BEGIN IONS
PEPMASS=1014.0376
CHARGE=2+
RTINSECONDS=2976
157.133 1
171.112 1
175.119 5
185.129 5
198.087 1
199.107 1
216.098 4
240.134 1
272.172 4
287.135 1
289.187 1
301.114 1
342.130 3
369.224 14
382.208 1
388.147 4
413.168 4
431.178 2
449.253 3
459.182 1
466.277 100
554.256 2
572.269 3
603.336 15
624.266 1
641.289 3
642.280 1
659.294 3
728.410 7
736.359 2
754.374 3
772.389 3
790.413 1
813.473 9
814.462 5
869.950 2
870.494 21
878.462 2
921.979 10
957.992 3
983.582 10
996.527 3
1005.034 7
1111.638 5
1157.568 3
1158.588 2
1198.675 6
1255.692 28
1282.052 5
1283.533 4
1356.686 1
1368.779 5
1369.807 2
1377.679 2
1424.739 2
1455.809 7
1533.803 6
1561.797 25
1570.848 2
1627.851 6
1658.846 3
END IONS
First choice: LASQGDSIGSQLGPIHPPPR (high, 99%)
Formula: C88H143N27O28
Mass error: +0.5 ppm
Bond coverage: 16 of 19
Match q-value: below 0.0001
Fragment ions: y1 (175.12), y2 (272.17), y3 (369.22), y4 (466.28), y5 (603.34), y7 (813.47), y8 (870.49), y9 (983.58), y10 (1111.64), y11 (1198.68), y12 (1255.69), y13 (1368.78), y14 (1455.81), y14^2+ (728.41), y15 (1570.85), y16 (1627.85), y18^2+ (921.98), b2 (185.13), b6 (572.27), b7 (659.29), b8 (772.39), b12 (1157.57), b15 (1424.74), b16 (1561.80), b17 (1658.85), b18^2+ (878.46), y4-NH3 (449.25), b4-H2O (382.21), b6-H2O (554.26), b7-H2O (641.29), b7-NH3 (642.28), b8-H2O (754.37), b18-NH3^2+ (869.95), a2 (157.13), a16 (1533.80), parent-H2O^2+ (1005.03), int IG (171.11), int SQ-H2O (198.09), int SQ (216.10), int ASQ (287.14), int QGD (301.11), int SQGD (388.15)

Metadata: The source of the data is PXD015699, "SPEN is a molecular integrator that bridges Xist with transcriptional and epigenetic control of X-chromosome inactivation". This sample is of Mus musculus origin. The peptides come from proteins digested with trypsin. The instrument was Q Exactive HF-X, and the fragmentation method was HCD.